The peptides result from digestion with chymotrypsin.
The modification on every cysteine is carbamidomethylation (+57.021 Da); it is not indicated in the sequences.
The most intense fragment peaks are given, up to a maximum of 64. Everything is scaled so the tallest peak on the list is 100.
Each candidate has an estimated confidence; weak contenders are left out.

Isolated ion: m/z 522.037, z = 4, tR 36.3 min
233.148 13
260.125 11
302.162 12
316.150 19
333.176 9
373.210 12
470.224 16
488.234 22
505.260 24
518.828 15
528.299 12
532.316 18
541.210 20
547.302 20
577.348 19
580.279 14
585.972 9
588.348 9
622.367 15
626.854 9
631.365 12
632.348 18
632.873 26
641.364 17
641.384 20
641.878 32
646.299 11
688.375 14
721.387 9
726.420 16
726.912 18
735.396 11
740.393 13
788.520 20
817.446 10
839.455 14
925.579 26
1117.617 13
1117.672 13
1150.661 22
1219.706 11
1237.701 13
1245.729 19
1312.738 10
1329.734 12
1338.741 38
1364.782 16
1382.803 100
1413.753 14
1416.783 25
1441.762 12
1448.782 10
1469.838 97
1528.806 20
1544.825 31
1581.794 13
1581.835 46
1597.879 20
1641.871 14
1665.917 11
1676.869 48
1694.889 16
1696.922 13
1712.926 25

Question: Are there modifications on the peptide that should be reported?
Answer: No.

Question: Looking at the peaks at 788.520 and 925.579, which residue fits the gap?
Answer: The spacing of 137.059 matches histidine (H), whose residue mass is 137.059.

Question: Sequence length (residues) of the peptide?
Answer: 19 residues in total.

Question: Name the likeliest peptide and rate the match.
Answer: TASLDQSTQDLHKKVISTL 99%

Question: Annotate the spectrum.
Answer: 233.15 y2, 260.13 b3, 316.15 int. SLD, 373.21 b4, 470.22 b5-H2O, 488.23 b5, 577.35 y10^2, 632.87 y11-NH3^2, 641.38 y11^2, 726.42 y13-H2O^2, 726.91 y13-NH3^2, 788.52 y7, 925.58 y8, 1364.78 y12-H2O, 1382.80 y12, 1469.84 y13, 1597.88 y14, 1694.89 y15-H2O, 1712.93 y15

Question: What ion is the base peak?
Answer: At m/z 1382.803: y12, corresponding to the last 12 residues (TQDLHKKVISTL), charge 1+.

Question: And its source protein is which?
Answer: Serine/threonine-protein phosphatase BSU1 (BSU1, Q9LR78), residues 442 to 460 (other genes whose proteins hold it: 1).

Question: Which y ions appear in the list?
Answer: y2, y7, y8, y10, y11, y12, y13, y14 and y15.

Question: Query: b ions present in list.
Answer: b3, b4 and b5.